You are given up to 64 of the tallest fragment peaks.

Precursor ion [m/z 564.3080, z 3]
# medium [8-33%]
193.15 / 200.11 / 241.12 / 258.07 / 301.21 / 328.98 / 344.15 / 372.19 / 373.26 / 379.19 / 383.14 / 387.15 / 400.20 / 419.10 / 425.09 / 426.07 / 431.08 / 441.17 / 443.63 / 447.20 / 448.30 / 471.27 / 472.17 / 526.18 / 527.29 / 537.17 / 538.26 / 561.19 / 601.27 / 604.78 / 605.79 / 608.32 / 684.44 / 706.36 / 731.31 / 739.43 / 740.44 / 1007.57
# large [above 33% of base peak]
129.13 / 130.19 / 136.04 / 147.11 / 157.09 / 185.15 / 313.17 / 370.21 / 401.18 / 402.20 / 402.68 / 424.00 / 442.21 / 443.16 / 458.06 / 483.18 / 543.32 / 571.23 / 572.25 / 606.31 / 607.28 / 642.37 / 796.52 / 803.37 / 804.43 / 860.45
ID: IAQEEIFGPVM[Oxidation]SIIK
Confidence in the match: near certain, 99%
PTMs: oxidation on M11
Molecular formula: C77H127N17O23S
Bond coverage: 11 of 14
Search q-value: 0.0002
Assigned peaks: 147.11 y1; 157.09 a2; 185.15 b2; 313.17 b3; 373.26 y3; 402.20 y7^2; 431.08 y8^2; 442.21 b4; 561.19 y10^2; 571.23 b5; 607.28 y5; 608.32 y5 13C; 684.44 b6; 706.36 y6; 803.37 y7; 860.45 y8; 1007.57 y9

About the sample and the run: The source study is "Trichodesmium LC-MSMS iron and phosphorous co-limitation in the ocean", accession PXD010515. In terms of species, the sample is from Trichodesmium erythraeum IMS101. Conditions of this sample: strain: IMS101. The proteins were cleaved with trypsin. The spectra were recorded on Orbitrap Fusion. Fragment m/z values are accurate only to about 0.5.